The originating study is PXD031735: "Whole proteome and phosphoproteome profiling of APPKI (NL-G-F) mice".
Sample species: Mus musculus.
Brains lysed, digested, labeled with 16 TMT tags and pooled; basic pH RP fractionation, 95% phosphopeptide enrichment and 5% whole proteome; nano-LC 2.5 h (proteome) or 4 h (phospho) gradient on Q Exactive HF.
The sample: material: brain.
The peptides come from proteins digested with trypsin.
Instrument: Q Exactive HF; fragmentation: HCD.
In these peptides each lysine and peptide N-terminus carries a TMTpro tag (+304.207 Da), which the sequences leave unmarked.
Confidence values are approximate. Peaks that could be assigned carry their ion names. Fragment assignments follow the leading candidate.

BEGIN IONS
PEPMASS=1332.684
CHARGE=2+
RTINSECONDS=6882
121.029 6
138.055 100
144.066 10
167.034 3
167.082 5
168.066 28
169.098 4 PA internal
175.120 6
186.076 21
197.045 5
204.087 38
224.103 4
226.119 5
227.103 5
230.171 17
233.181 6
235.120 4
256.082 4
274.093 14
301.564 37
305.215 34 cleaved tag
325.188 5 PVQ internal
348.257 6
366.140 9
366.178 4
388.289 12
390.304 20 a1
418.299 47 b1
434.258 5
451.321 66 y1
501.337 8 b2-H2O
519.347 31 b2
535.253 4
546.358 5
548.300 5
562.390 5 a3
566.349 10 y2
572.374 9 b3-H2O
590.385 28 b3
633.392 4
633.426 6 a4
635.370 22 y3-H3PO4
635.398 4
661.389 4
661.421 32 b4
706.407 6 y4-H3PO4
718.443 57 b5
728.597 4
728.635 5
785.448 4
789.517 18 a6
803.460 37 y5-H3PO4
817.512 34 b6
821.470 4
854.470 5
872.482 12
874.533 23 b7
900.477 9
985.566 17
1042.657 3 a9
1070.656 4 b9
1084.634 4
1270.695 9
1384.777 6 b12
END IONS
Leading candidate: LTAAGVGPVQGEVLS[+79.9663]PAS[+79.9663]DK
P(correct): 0.99
PTMs: phosphorylation on S15 and phosphorylation on S18 | Elemental formula: C98[13C]14H190N24[15N]4O41P2 | Explained intensity: 53% | Cleavages seen: 11 of 19 | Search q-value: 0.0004 | Protein match: Erythrocyte membrane protein band 4.1 like 1 (Epb41l1, E9PV14) | Residues: 699-718 | Residues whose order the peaks leave open: P8-V9, Q10-E12, V13-S18